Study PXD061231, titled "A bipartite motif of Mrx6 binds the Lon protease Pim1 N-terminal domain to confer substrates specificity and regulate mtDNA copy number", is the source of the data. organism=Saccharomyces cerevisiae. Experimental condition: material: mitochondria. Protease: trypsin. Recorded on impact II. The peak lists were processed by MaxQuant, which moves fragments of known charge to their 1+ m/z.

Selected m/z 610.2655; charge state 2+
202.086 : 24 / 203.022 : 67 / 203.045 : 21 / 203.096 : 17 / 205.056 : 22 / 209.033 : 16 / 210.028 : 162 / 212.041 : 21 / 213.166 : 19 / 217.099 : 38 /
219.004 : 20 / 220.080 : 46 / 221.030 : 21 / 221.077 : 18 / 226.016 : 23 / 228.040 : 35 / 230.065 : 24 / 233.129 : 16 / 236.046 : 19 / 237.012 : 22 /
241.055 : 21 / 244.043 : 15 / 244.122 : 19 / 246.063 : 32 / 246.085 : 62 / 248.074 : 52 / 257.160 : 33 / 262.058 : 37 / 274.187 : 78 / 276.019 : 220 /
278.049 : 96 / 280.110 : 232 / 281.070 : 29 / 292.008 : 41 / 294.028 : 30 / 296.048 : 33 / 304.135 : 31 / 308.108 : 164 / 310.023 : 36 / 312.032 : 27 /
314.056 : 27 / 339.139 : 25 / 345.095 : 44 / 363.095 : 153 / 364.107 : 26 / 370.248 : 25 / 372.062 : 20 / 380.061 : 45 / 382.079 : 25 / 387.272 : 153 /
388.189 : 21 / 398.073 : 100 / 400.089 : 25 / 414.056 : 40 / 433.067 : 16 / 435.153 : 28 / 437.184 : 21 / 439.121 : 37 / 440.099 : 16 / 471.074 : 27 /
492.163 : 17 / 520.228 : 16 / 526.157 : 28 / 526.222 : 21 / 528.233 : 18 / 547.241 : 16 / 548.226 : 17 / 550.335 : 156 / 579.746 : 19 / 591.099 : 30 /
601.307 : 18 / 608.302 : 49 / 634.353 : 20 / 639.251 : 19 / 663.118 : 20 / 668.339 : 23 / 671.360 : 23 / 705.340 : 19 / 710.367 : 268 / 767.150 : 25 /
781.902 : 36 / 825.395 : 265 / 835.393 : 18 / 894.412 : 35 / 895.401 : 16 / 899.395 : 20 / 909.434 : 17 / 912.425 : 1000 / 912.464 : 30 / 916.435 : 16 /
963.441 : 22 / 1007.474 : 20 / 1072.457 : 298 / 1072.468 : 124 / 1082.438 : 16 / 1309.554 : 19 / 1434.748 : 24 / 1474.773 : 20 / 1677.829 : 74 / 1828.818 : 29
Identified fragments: 257.160 (y2-NH3), 274.187 (y2), 280.110 (a2), 308.108 (b2), 363.095 (int(C[Carbamidomethyl]SD)), 370.248 (y3-NH3), 387.272 (y3), 437.184 (int(C[Carbamidomethyl]YL)), 526.157 (int(SDC[Carbamidomethyl]Y)), 550.335 (y4), 710.367 (y5), 825.395 (y6), 894.412 (y7-H2O), 895.401 (y7-NH3), 912.425 (y7), 1072.457 (y8)
ID: FC[Carbamidomethyl]SDC[Carbamidomethyl]YLVR (0.99)
Formula: C52H78N14O16S2
Precursor mass error: +0.2 ppm
Intensity explained: 51%
Cleavages seen: 7 of 8
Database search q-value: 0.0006